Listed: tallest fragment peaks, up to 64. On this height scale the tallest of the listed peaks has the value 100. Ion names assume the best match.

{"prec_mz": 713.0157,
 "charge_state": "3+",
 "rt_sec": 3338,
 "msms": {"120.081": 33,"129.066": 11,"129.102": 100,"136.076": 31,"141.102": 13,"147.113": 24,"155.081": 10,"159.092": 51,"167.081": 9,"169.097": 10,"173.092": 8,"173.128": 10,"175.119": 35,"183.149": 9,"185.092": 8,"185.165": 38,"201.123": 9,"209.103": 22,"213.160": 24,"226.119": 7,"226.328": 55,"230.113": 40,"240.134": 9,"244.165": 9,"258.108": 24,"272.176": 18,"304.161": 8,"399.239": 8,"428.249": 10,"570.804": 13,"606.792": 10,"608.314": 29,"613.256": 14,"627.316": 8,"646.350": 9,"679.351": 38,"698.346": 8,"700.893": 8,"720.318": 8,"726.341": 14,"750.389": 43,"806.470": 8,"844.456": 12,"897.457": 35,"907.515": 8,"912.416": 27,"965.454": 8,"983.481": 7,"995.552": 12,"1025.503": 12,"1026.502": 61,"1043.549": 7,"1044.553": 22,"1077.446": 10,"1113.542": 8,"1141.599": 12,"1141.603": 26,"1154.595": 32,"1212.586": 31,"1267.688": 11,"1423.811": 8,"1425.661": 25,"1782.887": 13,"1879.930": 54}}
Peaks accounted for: y1 at 175.12, y5 at 608.31, y6 at 679.35, y7 at 750.39, y8 at 897.46, y9 at 1026.50, y10 at 1154.60, y11 at 1267.69, y16 at 1782.89, y17 at 1879.93, y17(3+) at 627.32, b2 at 258.11, b6 at 613.26, a2 at 230.11, imm(F) at 120.08, imm(Y) at 136.08
Possible peptides:
1. QEPGSNQEIKEFAAGYNVR [99%]
Mods: none
Monoisotopic mass: 2136.0236 Da
Mass error: +0.8 ppm
Explained intensity: 39%
Bond coverage: 11 of 18
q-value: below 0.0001
From protein: Phospholipid hydroperoxide glutathione peroxidase (Gpx4, P36970)
Protein positions: 108-126
Observed mass: 2136.025 Da
Order taken from the database: Q1-E2, G4-N6, Q7-E8, G15-V18

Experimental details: The sample was taken from Rattus norvegicus. Recorded for this sample: strain: Brown Norway; material: visual cortex; treatment: orchiectomy. The protease here was trypsin. Analysis was carried out on Orbitrap Exploris 480.